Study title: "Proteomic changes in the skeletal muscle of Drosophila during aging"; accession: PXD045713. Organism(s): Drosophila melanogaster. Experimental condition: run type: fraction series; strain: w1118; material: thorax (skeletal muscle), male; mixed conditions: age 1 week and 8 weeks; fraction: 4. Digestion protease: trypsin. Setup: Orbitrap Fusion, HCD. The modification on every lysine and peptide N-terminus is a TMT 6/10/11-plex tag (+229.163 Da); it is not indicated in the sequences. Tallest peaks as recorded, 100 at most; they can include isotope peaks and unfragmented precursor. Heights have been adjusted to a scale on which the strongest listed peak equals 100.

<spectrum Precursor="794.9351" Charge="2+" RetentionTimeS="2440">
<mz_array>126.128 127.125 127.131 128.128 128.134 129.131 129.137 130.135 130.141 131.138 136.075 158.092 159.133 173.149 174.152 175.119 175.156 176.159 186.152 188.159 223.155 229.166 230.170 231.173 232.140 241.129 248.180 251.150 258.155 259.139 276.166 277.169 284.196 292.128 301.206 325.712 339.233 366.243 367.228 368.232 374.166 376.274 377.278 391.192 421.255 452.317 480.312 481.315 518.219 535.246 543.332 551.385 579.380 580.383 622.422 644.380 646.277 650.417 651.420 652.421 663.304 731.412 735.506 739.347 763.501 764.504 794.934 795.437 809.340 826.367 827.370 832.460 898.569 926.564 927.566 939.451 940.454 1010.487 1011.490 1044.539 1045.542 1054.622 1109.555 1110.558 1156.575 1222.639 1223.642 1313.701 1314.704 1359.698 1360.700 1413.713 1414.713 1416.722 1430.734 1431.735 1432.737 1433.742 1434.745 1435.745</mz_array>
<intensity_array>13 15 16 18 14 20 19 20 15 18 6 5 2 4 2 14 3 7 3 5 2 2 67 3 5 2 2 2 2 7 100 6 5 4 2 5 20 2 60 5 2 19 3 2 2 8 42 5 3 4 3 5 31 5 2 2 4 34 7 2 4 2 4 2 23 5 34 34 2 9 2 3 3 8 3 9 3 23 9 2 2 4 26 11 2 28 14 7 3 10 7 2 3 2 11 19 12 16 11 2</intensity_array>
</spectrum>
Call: HLVALYQGSDTR
How sure: 99%
PTMs: only the fixed ones
Formula: C67[13C]4H114N19[15N]O21
Error: -1.0 ppm
Share of listed intensity explained: 83%
Protein's organism: Drosophila melanogaster
Observed mass: 1587.856 Da
Order not fixed by the main ion series: G8-S9
Annotation: 175.119 -> y1, 276.166 -> y2, 391.192 -> y3, 535.246 -> y5, 663.304 -> y6, 826.367 -> y7, 939.451 -> y8, 1010.487 -> y9, 1109.555 -> y10, 1222.639 -> y11, 367.228 -> b1, 480.312 -> b2, 579.380 -> b3, 650.417 -> b4, 763.501 -> b5, 926.564 -> b6, 1054.622 -> b7, 1313.701 -> b10, 158.092 -> y1-NH3, 258.155 -> y2-H2O, 259.139 -> y2-NH3, 374.166 -> y3-NH3, 518.219 -> y5-NH3, 646.277 -> y6-NH3, 809.340 -> y7-NH3, 339.233 -> a1, 452.317 -> a2, 551.385 -> a3, 622.422 -> a4, 735.506 -> a5, 898.569 -> a6, 794.934 -> precursor++, 284.196 -> int(LVA), 292.128 -> int(YQ), 136.075 -> Y immonium, 230.170 -> intact tag, 126.128 -> tag reporter, 127.125 -> tag reporter, 127.131 -> tag reporter, 128.128 -> tag reporter, 128.134 -> tag reporter, 129.131 -> tag reporter, 129.137 -> tag reporter, 130.135 -> tag reporter, 130.141 -> tag reporter, 131.138 -> tag reporter, 231.173 -> intact tag isotope, 277.169 -> y2 isotope, 368.232 -> b1 isotope, 481.315 -> b2 isotope, 580.383 -> b3 isotope, 651.420 -> b4 isotope, 652.421 -> b4 2nd isotope, 764.504 -> b5 isotope, 795.437 -> precursor++ isotope, 827.370 -> y7 isotope, 927.566 -> b6 isotope, 940.454 -> y8 isotope, 1011.490 -> y9 isotope, 1110.558 -> y10 isotope, 1223.642 -> y11 isotope, 1314.704 -> b10 isotope